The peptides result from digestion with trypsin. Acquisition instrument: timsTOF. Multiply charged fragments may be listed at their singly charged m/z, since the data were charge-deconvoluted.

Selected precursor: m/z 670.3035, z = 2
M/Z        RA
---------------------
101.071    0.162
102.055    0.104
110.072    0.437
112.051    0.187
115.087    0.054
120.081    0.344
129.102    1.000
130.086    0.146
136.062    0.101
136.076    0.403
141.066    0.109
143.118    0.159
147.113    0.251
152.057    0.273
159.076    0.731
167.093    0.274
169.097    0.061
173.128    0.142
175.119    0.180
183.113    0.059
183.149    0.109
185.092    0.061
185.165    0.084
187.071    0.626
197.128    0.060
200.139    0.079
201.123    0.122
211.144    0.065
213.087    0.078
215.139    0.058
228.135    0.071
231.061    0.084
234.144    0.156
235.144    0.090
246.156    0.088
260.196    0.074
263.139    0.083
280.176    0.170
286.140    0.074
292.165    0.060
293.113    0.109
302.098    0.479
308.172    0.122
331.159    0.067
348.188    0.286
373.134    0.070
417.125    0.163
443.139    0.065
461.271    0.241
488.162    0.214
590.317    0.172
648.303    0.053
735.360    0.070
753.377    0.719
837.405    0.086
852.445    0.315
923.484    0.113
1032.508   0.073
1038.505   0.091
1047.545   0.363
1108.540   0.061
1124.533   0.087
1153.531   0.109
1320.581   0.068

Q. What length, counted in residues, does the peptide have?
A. Residues: 12.

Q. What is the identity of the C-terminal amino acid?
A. Lysine (K).

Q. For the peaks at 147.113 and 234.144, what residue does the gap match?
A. A difference of 87.031 is observed; it matches serine (S), residue mass 87.032.

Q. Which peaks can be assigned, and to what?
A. 102.055 is immonium E | 129.102 is y(1)-18 | 130.086 is y(1)-17 | 136.076 is immonium Y | 147.113 is y(1) | 159.076 is a(2) | 187.071 is b(2) | 200.139 is internal LN-28 | 228.135 is internal LN | 231.061 is internal DD | 234.144 is y(2) | 235.144 is internal VY-28 | 263.139 is internal VY | 286.140 is internal DAV | 293.113 is internal YE | 302.098 is b(3) | 331.159 is y(3)-17 | 348.188 is y(3) | 373.134 is internal ADDA | 417.125 is b(4) | 461.271 is y(4) | 488.162 is b(5) | 590.317 is y(5) | 735.360 is y(6)-18 | 753.377 is y(6) | 852.445 is y(7) | 923.484 is y(8) | 1038.505 is y(9) | 1153.531 is y(10)

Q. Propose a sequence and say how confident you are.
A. DADDAVYELNSK
Confidence: confident, 99%

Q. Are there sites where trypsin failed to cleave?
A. Zero missed sites.

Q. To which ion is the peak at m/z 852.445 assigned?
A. The annotation at m/z 852.445 is y(7), which stands for the last 7 residues (VYELNSK), charge 1+.

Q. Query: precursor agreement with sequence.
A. Calculated m/z 670.3042 implies an error of -1.1 ppm.

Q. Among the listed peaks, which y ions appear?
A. y1, y2, y3, y4, y5, y6, y7, y8, y9 and y10.